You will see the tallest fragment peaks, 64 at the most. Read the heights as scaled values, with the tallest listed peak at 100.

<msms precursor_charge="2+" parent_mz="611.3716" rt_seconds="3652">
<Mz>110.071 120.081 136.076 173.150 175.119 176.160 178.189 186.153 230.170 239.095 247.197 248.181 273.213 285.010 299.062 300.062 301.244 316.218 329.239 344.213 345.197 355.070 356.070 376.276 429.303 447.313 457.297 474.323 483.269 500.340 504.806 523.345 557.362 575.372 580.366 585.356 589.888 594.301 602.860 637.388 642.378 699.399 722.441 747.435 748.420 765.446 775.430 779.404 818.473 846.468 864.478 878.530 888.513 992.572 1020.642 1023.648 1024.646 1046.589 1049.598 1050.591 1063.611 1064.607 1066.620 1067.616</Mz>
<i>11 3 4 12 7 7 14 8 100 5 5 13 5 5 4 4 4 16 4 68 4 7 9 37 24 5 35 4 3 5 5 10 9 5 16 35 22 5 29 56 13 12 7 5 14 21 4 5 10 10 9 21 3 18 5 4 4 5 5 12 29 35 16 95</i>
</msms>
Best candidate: (tmt)-NLQGGFK(tmt) (99%)
Modifications: a TMT 6/10/11-plex tag on the N-terminus and a TMT 6/10/11-plex tag on K7 | Chemical formula: C50[13C]8H94N12[15N]2O14 | Monoisotopic mass: 1220.7283 Da | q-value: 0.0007 | Precursor neutral mass: 1220.729 Da | Cleavage: one end was not made by the enzyme
Assigned peaks: 376.28: y1+, 523.35: y2+, 580.37: y3+, 637.39: y4+, 765.45: y5+, 878.53: y6+, 344.21: b1+, 457.30: b2+, 585.36: b3+, 642.38: b4+, 699.40: b5+, 846.47: b6+, 748.42: y5-NH3+, 316.22: a1+, 429.30: a2+, 557.36: a3+, 818.47: a6+, 602.86: precursor-NH3++, 120.08: imm(F), 230.17: tag ion

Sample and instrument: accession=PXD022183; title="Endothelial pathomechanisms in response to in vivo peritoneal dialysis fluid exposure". The sample was sourced from Homo sapiens. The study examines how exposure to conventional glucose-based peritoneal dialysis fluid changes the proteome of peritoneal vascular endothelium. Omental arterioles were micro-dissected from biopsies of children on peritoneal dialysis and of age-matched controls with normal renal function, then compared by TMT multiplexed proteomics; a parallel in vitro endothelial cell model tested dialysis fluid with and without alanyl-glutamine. Peptides were produced with trypsin as the protease. Spectra were acquired by HCD fragmentation; the instrument was Q Exactive.